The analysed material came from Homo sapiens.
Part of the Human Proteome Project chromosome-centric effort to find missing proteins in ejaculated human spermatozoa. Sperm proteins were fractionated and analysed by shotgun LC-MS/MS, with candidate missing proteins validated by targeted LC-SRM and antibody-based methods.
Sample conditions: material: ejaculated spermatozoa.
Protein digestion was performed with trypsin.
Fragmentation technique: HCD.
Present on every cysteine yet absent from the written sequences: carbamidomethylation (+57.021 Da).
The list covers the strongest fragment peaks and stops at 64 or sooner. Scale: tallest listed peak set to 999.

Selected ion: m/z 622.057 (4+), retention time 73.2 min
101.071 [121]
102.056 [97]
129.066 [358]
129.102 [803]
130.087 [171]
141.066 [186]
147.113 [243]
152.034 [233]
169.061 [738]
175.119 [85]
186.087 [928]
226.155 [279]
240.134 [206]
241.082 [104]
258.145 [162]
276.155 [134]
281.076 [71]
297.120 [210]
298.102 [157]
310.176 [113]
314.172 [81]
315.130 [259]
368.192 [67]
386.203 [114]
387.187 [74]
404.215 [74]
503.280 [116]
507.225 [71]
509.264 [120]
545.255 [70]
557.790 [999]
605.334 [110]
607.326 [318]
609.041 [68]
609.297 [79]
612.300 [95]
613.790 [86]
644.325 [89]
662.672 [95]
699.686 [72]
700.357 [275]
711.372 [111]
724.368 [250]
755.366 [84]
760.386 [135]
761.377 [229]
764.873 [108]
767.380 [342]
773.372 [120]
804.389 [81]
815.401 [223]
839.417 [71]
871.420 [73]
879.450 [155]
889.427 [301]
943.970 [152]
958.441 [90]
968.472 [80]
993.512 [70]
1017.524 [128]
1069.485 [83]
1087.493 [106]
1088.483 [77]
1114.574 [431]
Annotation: 147.113: y1, 276.155: y2, 404.215: y3, 503.280: y4, 760.386: y6, 889.427: y7, 1017.524: y8, 509.264: y8^2, 1114.574: y9, 557.790: y9^2, 607.326: y10^2, 700.357: y12^2, 764.873: y13^2, 815.401: y14^2, 879.450: y15^2, 943.970: y16^2, 993.512: y17^2, 662.672: y17^3, 724.368: y19^3, 767.380: y20^3, 186.087: b2, 315.130: b3, 129.102: y1-18, 130.087: y1-17, 258.145: y2-18, 386.203: y3-18, 387.187: y3-17, 871.420: y7-18, 169.061: b2-17, 297.120: b3-18, 298.102: b3-17, 1069.485: b10-17, 226.155: internal PK, 612.300: internal PKEQE, 711.372: internal PKEQEV, 101.071: Q immonium, 102.056: E immonium
Candidate sequences: {"GQEGQVEKTEADVPKEQEVQEK": 0.99}
PTMs: none
Formula: C103H169N29O42
Calculated mass: 2484.1980 Da
Matched intensity: 75%
Residues the ladder does not order: G1-Q2, G4-Q5, A11-D12, Q17-E18